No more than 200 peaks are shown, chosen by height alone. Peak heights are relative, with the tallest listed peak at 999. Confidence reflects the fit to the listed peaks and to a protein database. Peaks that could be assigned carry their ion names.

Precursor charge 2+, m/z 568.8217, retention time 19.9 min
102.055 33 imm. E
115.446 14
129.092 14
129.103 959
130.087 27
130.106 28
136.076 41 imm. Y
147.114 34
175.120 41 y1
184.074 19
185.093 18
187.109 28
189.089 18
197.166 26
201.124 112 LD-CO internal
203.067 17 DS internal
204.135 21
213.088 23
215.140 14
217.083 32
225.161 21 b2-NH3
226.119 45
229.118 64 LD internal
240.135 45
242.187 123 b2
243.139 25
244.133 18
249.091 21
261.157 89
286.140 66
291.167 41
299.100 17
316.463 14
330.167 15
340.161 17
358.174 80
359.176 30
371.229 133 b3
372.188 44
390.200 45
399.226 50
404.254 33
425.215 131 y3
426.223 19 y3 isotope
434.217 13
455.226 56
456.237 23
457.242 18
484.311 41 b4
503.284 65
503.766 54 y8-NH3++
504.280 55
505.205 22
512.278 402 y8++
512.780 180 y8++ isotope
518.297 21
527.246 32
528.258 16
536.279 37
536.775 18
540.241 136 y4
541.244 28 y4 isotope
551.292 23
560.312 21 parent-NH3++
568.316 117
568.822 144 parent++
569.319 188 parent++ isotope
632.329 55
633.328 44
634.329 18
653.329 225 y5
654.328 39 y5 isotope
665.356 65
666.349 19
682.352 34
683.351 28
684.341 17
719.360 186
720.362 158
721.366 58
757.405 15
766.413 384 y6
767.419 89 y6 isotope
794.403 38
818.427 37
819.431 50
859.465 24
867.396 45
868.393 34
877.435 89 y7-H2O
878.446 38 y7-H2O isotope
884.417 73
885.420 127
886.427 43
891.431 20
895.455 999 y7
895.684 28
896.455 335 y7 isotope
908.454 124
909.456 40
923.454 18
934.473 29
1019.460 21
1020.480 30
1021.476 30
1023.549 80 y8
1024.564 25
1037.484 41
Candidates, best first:
1) IKELLDSYR, 0.50
2) IKEILDSYR, 0.50
The I/L forms fit the peaks equally well.
Probable co-eluting peptide: KNDPLNSDVSEIENK [z=3] - y1 147.11, y2 261.16, b3 358.17, y3 390.20, b4 455.23, y4 503.28, y5 632.33, b6 682.35, y6 719.36, y7 818.43, b8 884.42, y9 1020.48

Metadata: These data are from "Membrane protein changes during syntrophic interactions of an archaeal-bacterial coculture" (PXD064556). Species listed for the study: Nitratidesulfovibrio vulgaris str. Hildenborough and Methanococcus maripaludis S2. Sample details: treatment: monoculture; material: whole cells; medium: CCMA medium, anaerobic, 37 °C; time: stationary phase. Enzyme: trypsin. These are HCD spectra acquired on Orbitrap Exploris 480.